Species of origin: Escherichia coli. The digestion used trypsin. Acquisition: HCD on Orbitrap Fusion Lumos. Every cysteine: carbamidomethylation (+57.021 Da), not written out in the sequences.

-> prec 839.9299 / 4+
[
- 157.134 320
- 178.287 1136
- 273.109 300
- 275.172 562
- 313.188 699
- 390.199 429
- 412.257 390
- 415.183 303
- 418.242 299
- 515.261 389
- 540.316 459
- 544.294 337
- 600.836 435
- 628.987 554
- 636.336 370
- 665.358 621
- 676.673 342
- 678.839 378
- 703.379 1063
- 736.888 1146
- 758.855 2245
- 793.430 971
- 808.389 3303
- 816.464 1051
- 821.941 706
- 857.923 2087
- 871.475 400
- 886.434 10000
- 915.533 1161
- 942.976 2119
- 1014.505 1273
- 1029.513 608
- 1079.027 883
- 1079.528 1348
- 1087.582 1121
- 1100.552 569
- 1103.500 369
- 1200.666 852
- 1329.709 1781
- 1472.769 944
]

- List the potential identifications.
  IAQVQYLVDGLEE[Methyl]IGVVCQQAGGHAAFVDAGK - strong

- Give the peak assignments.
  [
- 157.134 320 a2
- 178.287 1136 unassigned
- 273.109 300 int(EE[Methyl])
- 275.172 562 y3
- 313.188 699 b3
- 390.199 429 y4
- 412.257 390 b4
- 415.183 303 int(DGLE)
- 418.242 299 unassigned
- 515.261 389 y11^2
- 540.316 459 b5
- 544.294 337 unassigned
- 600.836 435 unassigned
- 628.987 554 y19^3
- 636.336 370 y6
- 665.358 621 unassigned
- 676.673 342 y20^3
- 678.839 378 y14^2
- 703.379 1063 b6
- 736.888 1146 unassigned
- 758.855 2245 y15^2
- 793.430 971 unassigned
- 808.389 3303 y16^2
- 816.464 1051 b7
- 821.941 706 unassigned
- 857.923 2087 y17^2
- 871.475 400 unassigned
- 886.434 10000 y18^2
- 915.533 1161 b8
- 942.976 2119 y19^2
- 1014.505 1273 y20^2
- 1029.513 608 y11
- 1079.027 883 y21^2
- 1079.528 1348 y21^2+i
- 1087.582 1121 b10
- 1100.552 569 y12
- 1103.500 369 unassigned
- 1200.666 852 b11
- 1329.709 1781 b12
- 1472.769 944 b13
]